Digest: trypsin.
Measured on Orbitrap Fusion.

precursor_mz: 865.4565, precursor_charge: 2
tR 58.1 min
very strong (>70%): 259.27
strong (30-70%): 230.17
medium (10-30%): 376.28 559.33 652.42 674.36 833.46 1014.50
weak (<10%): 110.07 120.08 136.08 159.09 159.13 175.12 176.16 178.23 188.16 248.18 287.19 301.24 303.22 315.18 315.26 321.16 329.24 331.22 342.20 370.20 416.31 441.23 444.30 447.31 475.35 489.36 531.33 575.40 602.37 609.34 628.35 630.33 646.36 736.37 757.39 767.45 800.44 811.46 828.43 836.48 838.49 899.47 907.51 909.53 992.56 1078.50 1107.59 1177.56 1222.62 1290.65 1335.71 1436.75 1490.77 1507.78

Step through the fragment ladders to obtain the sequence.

The precursor ion (m/z 865.4565, charge 2+) has a neutral mass of 1728.898 Da.

Stepping through the y ions from the C-terminus, beginning from water plus a proton (19.018):
y1 376.28: +357.26 = K(+229.16)
y2 489.36: +113.08 = L/I
y3 652.42: +163.06 = Y
y4 767.45: +115.03 = D
y5 838.49: +71.04 = A
y6 909.53: +71.04 = A
Intact peptide (MH+) less the final y ion: 820.38 = residues not identified by this step

Take a proton (1.007) as the start and read the b series from the N-terminus:
b1 331.22: +330.21 = T with the terminal +229.16
b2 444.30: +113.08 = L/I
b3 559.33: +115.03 = D
b4 674.36: +115.03 = D
b 1078.50: +404.14 = residues not identified by this step
Subtracting water and the last b ion from MH+: 633.40 = residues not identified by this step

From b 674.36, y 909.53 and the neutral mass: 147.02 = M(+15.99)

We match the spectrum to (tmt)-TLDDM(ox)AADYIK(tmt), calculated mass 1728.901 Da. These steps cannot tell L from I.

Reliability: 99%
Peak labels: 230.17 is whole tag, 376.28 is y1, 674.36 is b4, 1014.50 is b8-CH4SO, 833.46 is prec-CH4SO^2, 652.42 is y3, 559.33 is b3, 331.22 is b1, 646.36 is a4, 136.08 is imm. Y, 489.36 is y2, 1177.56 is b9-CH4SO, 828.43 is b6-CH4SO, 992.56 is y7-CH4SO, 444.30 is b2, 767.45 is y4, 909.53 is y6, 303.22 is a1, 757.39 is b5-CH4SO, 838.49 is y5, 1107.59 is y8-CH4SO, 899.47 is b7-CH4SO, 531.33 is a3, 416.31 is a2, 1290.65 is b10-CH4SO, 1078.50 is b8, 1335.71 is y10-CH4SO, 1222.62 is y9-CH4SO